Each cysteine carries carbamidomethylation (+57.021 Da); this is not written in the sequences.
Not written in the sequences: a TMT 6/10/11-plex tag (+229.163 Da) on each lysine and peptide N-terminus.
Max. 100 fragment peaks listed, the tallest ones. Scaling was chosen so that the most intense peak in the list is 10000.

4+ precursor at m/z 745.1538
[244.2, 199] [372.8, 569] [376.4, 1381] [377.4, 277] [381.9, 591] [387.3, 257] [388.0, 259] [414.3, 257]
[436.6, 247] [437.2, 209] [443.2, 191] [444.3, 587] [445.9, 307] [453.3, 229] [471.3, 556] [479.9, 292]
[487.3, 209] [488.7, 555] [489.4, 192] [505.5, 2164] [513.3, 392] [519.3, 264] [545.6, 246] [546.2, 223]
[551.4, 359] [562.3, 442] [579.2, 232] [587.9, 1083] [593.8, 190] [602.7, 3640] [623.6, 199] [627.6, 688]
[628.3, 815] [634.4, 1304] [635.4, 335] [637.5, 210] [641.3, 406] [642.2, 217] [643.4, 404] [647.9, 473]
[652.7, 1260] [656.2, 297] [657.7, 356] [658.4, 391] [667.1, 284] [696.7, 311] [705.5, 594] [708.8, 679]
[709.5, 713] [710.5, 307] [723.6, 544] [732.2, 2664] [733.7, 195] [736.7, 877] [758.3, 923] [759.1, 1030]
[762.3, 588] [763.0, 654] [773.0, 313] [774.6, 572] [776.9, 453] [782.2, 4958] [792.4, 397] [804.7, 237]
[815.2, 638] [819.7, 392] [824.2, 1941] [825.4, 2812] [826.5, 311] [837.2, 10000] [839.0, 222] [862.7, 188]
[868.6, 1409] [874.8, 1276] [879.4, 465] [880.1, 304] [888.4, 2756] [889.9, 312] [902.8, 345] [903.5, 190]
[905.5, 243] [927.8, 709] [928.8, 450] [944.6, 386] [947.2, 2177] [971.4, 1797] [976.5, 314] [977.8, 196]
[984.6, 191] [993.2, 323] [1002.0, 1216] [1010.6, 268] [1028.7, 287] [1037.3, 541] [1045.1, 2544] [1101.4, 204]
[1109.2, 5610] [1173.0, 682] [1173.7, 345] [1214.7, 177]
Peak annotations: 376.4 [y1] | 377.4 [y1 iso1] | 505.5 [y2] | 587.9 [y7++] | 602.7 [b9++] | 634.4 [y3] | 635.4 [y3 iso1] | 652.7 [y8++] | 705.5 [b4] | 732.2 [b11++] | 758.3 [y10++] | 792.4 [b5] | 824.2 [y11++] | 888.4 [y12++ or b6-NH3] | 905.5 [b6] | 944.6 [y13++] | 971.4 [b15++] | 976.5 [b7] | 1002.0 [y14++]
Putative peptide: QYALSLANLQMVLEHFQQEEK
Confidence: 0.99
Molecular formula: C128[13C]8H215N31[15N]2O39S
Monoisotopic mass: 2976.5785 Da
Mass error: +2.6 ppm
Matched intensity: 30%
Backbone bonds with an ion: 14 of 20
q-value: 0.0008
Species: Homo sapiens

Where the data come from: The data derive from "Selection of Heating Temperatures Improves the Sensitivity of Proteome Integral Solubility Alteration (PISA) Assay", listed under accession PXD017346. The sample under study is from Homo sapiens. Sample details: material: cell line lysate. The proteins had been digested by trypsin. The instrument was Orbitrap Fusion, and the fragmentation method was CID. The fragment scans are low resolution (about ±0.5 m/z).